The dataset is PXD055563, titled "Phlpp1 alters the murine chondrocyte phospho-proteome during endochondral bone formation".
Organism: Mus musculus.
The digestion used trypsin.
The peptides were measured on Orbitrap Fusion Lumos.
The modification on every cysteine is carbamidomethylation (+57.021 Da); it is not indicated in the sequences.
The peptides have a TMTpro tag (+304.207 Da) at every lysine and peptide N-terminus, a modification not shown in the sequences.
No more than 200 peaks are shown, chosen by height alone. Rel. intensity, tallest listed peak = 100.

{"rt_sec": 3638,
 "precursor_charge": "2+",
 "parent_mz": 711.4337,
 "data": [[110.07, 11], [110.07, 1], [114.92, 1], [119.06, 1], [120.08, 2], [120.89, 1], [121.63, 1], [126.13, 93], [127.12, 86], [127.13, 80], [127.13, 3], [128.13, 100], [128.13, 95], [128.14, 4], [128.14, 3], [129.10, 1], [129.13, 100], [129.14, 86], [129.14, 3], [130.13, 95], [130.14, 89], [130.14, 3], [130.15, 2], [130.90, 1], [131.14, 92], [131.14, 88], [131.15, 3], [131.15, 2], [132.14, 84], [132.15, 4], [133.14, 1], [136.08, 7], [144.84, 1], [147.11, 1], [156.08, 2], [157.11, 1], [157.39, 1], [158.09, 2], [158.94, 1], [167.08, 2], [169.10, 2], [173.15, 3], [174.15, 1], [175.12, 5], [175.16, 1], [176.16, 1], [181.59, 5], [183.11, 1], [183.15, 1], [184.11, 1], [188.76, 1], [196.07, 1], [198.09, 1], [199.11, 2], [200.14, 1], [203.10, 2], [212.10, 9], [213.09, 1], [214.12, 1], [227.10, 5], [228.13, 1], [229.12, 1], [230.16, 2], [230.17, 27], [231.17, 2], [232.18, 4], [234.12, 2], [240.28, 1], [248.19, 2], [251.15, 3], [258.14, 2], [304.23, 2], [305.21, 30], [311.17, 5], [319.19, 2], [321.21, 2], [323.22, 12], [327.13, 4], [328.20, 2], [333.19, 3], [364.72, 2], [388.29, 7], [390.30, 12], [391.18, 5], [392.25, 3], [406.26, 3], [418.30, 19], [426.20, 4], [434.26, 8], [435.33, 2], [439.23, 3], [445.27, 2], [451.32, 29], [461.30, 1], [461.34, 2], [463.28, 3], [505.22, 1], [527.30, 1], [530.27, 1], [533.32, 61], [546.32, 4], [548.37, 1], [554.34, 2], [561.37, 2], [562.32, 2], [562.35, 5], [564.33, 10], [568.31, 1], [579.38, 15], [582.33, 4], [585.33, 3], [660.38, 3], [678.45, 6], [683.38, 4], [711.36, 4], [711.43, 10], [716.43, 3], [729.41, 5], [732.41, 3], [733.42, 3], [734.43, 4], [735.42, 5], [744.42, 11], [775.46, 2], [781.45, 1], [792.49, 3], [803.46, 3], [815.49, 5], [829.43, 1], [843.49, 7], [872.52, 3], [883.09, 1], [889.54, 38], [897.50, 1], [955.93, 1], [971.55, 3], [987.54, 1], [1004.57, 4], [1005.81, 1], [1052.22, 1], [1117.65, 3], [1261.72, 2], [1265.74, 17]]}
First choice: LDPNVQK (confident)
Modified residues: only the fixed ones
Molecular formula: C51[13C]14H110N12[15N]4O18
Precursor mass error: -0.5 ppm
Matched intensity: 84%
Taxon: Mus musculus
Residues whose order the peaks leave open: none
What each peak is:
reporter	126.13
reporter	127.12
reporter	127.13
reporter	127.13
reporter	128.13
reporter	128.13
reporter	128.14
reporter	128.14
reporter	129.13
reporter	129.14
reporter	129.14
reporter	130.13
reporter	130.14
reporter	130.14
reporter	130.15
reporter	131.14
reporter	131.14
reporter	131.15
reporter	131.15
reporter	132.14
reporter	132.15
reporter	133.14
internal-PN-CO	184.11
internal-VQ-CO	200.14
internal-PN	212.10
internal-DP	213.09
internal-NV	214.12
internal-VQ	228.13
intact tag	305.21
internal-PNV	311.17
internal-DPN	327.13
a1+	390.30
b1+	418.30
internal-DPNV	426.20
internal-PNVQ	439.23
y5++	445.27
y1+	451.32
b2+	533.32
y2-H2O+	561.37
y2-NH3+	562.35
y2+	579.38
y3+	678.45
p++	711.43
a4+	716.43
b4+	744.42
y4-NH3+	775.46
y4+	792.49
a5+	815.49
b5+	843.49
y5-NH3+	872.52
y5+	889.54
b6+	971.55
y6-NH3+	987.54
y6+	1004.57